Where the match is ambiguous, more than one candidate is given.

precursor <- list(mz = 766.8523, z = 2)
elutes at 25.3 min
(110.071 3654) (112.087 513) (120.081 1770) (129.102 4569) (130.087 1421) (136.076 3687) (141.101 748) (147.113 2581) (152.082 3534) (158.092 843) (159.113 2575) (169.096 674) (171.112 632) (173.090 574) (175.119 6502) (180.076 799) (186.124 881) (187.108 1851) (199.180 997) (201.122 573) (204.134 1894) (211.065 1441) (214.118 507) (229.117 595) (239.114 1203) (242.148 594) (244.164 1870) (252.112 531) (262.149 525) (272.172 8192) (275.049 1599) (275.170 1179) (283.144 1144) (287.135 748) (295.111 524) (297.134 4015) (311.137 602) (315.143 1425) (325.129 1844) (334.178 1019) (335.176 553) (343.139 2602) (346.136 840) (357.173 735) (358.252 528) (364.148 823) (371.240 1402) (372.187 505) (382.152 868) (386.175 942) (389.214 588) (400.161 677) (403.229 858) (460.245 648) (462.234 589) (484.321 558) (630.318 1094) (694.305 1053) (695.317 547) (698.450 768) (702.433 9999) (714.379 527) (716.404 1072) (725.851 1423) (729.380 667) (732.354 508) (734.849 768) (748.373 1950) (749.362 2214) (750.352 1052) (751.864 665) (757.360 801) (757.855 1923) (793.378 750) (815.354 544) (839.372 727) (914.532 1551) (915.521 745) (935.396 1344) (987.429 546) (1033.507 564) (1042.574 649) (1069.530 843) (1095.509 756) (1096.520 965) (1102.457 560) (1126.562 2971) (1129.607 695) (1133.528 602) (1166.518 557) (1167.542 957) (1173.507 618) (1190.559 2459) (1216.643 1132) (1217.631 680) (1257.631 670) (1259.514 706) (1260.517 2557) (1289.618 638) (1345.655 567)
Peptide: [Acetyl]-HYGPGWVSM[Oxidation]ANAGK
Certainty: 85%
Other contenders: something else - 15%
Chemical formula: C68H97N19O20S | Mass error: +1.5 ppm | Share of listed intensity explained: 34% | Cleavages seen: 10 of 13 | Protein match: Peptidyl-prolyl cis-trans isomerase B (PPIB, P23284) | Protein's organism: Homo sapiens | Neutral mass: 1531.690 Da | Order taken from the database: P4-W6, S8-M9
Assigned peaks: y1 at 147.113, y2 at 204.134, y3 at 275.170, y4 at 389.214, y5 at 460.245, y8 at 793.378, y11 at 1133.528, y12 at 1190.559, b1 at 180.076, b2 at 343.139, b3 at 400.161, b7 at 839.372, y1-H2O at 129.102, y1-NH3 at 130.087, y2-H2O at 186.124, y2-NH3 at 187.108, y4-NH3 at 372.187, y7-CH4SO at 630.318, y12-CH4SO at 1126.562, y13-CH4SO at 1289.618, b2-H2O at 325.129, b3-H2O at 382.152, a1 at 152.082, a2 at 315.143, p-CH4SO²⁺ at 734.849, p-H2O²⁺ at 757.855, H immonium at 110.071, Y immonium at 136.076

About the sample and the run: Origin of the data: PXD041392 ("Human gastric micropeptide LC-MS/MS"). The sample under study is from Homo sapiens. The sample: extract: 3-10 kDa ultrafiltration fraction. enzyme=trypsin. Recorded with HCD fragmentation (instrument: Orbitrap Fusion Lumos).